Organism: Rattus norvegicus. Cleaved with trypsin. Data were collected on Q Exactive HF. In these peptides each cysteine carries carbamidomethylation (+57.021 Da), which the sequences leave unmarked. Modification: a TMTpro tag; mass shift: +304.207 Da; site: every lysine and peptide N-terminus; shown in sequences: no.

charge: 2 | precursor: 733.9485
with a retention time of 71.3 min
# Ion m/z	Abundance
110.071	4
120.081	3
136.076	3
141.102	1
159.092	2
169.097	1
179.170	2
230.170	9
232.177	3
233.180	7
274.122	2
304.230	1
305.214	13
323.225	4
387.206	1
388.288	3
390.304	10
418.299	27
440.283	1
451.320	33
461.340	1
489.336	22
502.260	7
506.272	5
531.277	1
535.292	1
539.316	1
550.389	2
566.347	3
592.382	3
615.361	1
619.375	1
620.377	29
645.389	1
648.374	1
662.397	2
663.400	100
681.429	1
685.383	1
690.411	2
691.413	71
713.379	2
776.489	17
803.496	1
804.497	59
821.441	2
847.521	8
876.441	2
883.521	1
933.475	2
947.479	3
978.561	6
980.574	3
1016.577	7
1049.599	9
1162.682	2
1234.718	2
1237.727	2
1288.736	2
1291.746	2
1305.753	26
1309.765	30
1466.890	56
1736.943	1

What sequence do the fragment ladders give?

The neutral mass calculated from the precursor m/z 733.9485 and charge 2+ is 1465.882 Da.

y ladder as read from the C-terminus, with water plus a proton (19.018) as the base:
y1 451.320: +432.302 = K(+304.21)
y2 566.347: +115.027 = D
y3 663.400: +97.053 = P
y4 776.489: +113.089 = L/I
y5 847.521: +71.032 = A
y6 978.561: +131.040 = M
y7 1049.599: +71.038 = A
Mass difference, last y ion to MH+: 417.29 = L/I with the terminal +304.21

b ladder as read from the N-terminus, with a proton (1.007) as the base:
b1 418.299: +417.292 = L/I with the terminal +304.21
b2 489.336: +71.037 = A
b3 620.377: +131.041 = M
b4 691.413: +71.036 = A
b5 804.497: +113.084 = L/I
b7 1016.577: +212.080 = perhaps D + P (order unknown)
Subtracting water and the last b ion from MH+: 432.30 = K(+304.21)

LAMAIPDK, calculated mass 1465.882 Da, is the peptide that was matched. Caveat: nothing in these steps tells L from I.

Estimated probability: 0.99
Assigned peaks:
- AMA internal, 274.122
- cleaved tag, 305.214
- AMAI internal, 387.206
- a1, 390.304
- b1, 418.299
- y1, 451.320
- a2, 461.340
- b2, 489.336
- y2, 566.347
- a3, 592.382
- b3, 620.377
- y3-H2O, 645.389
- y3, 663.400
- b4, 691.413
- y4, 776.489
- b5, 804.497
- y5, 847.521
- y6, 978.561
- b7, 1016.577
- y7, 1049.599
- precursor, 1466.890
Probable co-eluting peptide: SASYYAWSPPATYK/3 at m/z 734.06, with b4 713.379, b5 876.441, y5 883.521, b6 947.479, y6 980.574